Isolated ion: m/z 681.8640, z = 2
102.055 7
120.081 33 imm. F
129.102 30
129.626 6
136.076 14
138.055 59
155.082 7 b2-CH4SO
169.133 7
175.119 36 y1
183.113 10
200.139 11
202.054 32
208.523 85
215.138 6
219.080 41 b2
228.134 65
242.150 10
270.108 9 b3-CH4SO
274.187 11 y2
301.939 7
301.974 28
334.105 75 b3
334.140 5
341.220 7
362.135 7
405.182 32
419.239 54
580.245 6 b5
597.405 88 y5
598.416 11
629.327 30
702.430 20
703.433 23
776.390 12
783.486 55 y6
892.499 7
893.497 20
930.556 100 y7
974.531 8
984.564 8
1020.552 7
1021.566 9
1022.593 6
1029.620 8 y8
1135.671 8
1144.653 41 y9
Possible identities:
* AM[Oxidation]DVFWPLLVR: 99%
Share of listed intensity explained: 44%
Bonds covered: 7 of 10
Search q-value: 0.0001
Neutral mass: 1361.713 Da

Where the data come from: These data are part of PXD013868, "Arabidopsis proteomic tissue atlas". Sample from Arabidopsis thaliana. Experimental condition: strain: Columbia-0; genotype: wild type. Cleaved with trypsin. These are HCD spectra acquired on Q Exactive HF.